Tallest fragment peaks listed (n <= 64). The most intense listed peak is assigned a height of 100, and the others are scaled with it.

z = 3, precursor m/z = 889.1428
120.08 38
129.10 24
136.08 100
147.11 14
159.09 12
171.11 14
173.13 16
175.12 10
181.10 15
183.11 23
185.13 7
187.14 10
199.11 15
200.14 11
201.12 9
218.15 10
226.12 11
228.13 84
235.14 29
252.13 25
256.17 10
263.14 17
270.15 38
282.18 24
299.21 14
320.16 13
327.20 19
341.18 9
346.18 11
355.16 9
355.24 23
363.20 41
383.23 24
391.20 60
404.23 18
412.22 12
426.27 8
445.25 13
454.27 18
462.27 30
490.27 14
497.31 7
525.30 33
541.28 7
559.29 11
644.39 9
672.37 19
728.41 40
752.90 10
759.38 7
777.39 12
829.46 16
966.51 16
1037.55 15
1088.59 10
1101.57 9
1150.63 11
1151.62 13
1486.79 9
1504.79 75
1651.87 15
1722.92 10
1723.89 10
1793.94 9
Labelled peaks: 136.08 = immonium Y, 228.13 = b3, 1504.79 = y13, 391.20 = b4, 363.20 = a4, 728.41 = y6, 120.08 = immonium F, 270.15 = internal PTA, 525.30 = internal PTAIAA, 462.27 = a5, 235.14 = internal VY-CO, 252.13 = internal PTA-H2O, 129.10 = y1-H2O, 383.23 = internal PTAI, 327.20 = internal AIAA, 404.23 = y3, 454.27 = internal PTAIA, 263.14 = internal VY, 829.46 = y7, 966.51 = y8, 1037.55 = y9, 1651.87 = y14, 199.11 = internal PT, 181.10 = internal PT-H2O, 147.11 = y1, 490.27 = b5, 171.11 = internal PT-CO, 320.16 = internal GVY, 159.09 = immonium W, 200.14 = a3, 226.12 = internal PQ, 1150.63 = y10, 256.17 = internal AIA, 752.90 = y13^2, 1088.59 = y20^2, 218.15 = y2, 355.16 = internal PQE, 1486.79 = y13-H2O, 201.12 = y2-NH3, 1793.94 = y16, 185.13 = internal AI
Rank 1: AGVYVPTAIAAFPQEIAHTPQVWAK (0.99)
Modifications: none
Chemical formula: C126H189N31O33
Monoisotopic mass: 2664.4064 Da
Precursor error: +0.1 ppm
Matched intensity: 78%
Taxon: Gallus gallus
Precursor neutral mass: 2664.407 Da
Order taken from the database: A1-V3, P6-I9, P13-E15, P20-V22

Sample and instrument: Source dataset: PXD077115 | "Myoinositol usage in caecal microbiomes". Sample origin: Gallus gallus. The study asks how gut bacteria of laying hens use myo-inositol, using anaerobic enrichment cultures from ileal and caecal digesta of three hens grown in minimal medium without myo-inositol, with unlabelled myo-inositol or with 13C-labelled myo-inositol. Cultures were sampled over a 36 h time course for metaproteomics with protein stable-isotope probing and 13C-NMR metabolomics. Experimental condition: material: enrichment culture cell pellet from caecal digesta; treatment: 13C-labelled myo-inositol, 1 mM; dose: 1 mM; time: 8 hour incubation; medium: anaerobic minimal medium, 39 °C. Protease: trypsin. Instrument: Q Exactive HF, HCD.